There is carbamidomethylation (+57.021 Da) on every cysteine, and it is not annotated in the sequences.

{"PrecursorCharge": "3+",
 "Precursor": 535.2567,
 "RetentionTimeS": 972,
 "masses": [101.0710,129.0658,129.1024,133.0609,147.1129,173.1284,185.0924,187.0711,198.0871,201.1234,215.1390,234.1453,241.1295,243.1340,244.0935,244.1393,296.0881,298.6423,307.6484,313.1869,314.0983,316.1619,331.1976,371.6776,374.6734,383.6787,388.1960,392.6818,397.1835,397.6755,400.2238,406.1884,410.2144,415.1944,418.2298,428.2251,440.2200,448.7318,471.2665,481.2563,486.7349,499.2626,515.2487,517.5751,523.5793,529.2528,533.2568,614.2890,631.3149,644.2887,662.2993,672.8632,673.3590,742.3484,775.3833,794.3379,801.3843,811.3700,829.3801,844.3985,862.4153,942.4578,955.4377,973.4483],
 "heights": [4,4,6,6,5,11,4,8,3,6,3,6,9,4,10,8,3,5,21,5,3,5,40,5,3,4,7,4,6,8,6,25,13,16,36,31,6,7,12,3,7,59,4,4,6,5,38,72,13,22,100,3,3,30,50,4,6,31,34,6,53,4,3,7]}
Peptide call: RSPSADQSLEDSPSK
Certainty: 99%
Lower-ranked matches: none
Molecular formula: C64H106N20O28 | Backbone bonds with an ion: 12 of 14 | Order taken from the database: R1-S2, P3-S4
Assignments: imm(Q) at 101.0710; y1-H2O at 129.1024; y1 at 147.1129; internal-SL-CO at 173.1284; internal-SP at 185.0924; internal-AD at 187.0711; internal-SL at 201.1234; internal-LE-CO at 215.1390; y2 at 234.1453; b5-H2O++ at 241.1295; internal-LE at 243.1340; internal-DQ at 244.0935; b2 at 244.1393; b6-H2O++ at 298.6423; b6++ at 307.6484; y3-H2O at 313.1869; y3 at 331.1976; b7++ at 371.6776; y7++ at 388.1960; y4-H2O at 400.2238; b8-H2O++ at 406.1884; b4-H2O at 410.2144; b8++ at 415.1944; y4 at 418.2298; b4 at 428.2251; a5 at 471.2665; b5-H2O at 481.2563; y9-H2O++ at 486.7349; b5 at 499.2626; y5-H2O at 515.2487; precursor-H2O+++ at 529.2528; y5 at 533.2568; b6 at 614.2890; y6-H2O at 644.2887; y6 at 662.2993; b7 at 742.3484; y7 at 775.3833; a8 at 801.3843; b8-H2O at 811.3700; b8 at 829.3801; y8-H2O at 844.3985; y8 at 862.4153; b9 at 942.4578; y9-NH3 at 973.4483

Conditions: The sample: run type: standard. Fragmentation used: HCD. No biological sample was used; the peptides were synthesised.